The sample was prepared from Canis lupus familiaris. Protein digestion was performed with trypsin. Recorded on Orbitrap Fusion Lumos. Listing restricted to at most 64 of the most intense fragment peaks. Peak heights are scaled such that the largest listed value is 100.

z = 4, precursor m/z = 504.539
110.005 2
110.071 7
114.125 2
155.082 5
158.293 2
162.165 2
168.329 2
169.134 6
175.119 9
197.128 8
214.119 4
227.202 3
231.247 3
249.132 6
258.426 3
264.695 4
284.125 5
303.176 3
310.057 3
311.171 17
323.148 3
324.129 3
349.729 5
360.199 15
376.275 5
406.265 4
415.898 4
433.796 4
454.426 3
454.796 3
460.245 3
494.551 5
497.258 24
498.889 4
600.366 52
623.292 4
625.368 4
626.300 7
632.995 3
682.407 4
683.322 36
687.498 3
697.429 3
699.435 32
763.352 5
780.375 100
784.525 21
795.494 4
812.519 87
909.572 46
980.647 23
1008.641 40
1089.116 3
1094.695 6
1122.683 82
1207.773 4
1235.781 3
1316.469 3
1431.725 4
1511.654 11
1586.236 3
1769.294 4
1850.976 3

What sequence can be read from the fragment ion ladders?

Neutral precursor mass: 2014.127 Da, from m/z 504.539 at charge 4+.

With water plus a proton (19.018) as the starting point, the y ladder from the C-terminus reads:
y1 175.119: +156.101 = R
y2 303.176: +128.057 = Q
y3 360.199: +57.023 = G
y4 497.258: +137.059 = H
y5 626.300: +129.042 = E
y6 683.322: +57.022 = G
y7 780.375: +97.053 = P
What remains between the final y ion and the whole peptide (MH+)? 1234.76 = residues left unassigned

Start at 1.007 (a proton) and follow the b series from the N-terminus:
b? 600.366: +599.359 = residues left unassigned
b? 699.435: +99.069 = V
b? 812.519: +113.084 = L/I
b? 909.572: +97.053 = P
b? 1008.641: +99.069 = V
b? 1122.683: +114.042 = N

Joining the ladders at b 1122.683 and y 780.375: 113.08 = L/I

What the steps support is [599.359]VLPVNLPGEHGQR; they leave the rest open. Any L could be I.

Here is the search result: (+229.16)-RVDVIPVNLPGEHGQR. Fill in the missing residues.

(+229.16)-RVD weighs 599.359, for the gap of 599.359.
Whole peptide: calculated 2014.127 Da, measured 2014.127.

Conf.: 0.99
Assignments: y1 at 175.119 | y2 at 303.176 | y3 at 360.199 | y4 at 497.258 | y4 2+ at 249.132 | y5 at 626.300 | y6 at 683.322 | y7 at 780.375 | b3 at 600.366 | b4 at 699.435 | b5 at 812.519 | b6 at 909.572 | b7 at 1008.641 | b8 at 1122.683 | y7-NH3 at 763.352 | b4-NH3 at 682.407 | b5-NH3 at 795.494 | a5 at 784.525 | a7 at 980.647 | a8 at 1094.695 | internal PG at 155.082 | internal PV-CO at 169.134 | internal PV at 197.128 | internal VN at 214.119 | internal PGE at 284.125 | internal PVN at 311.171 | internal HGQ at 323.148 | internal GEH at 324.129 | H immonium at 110.071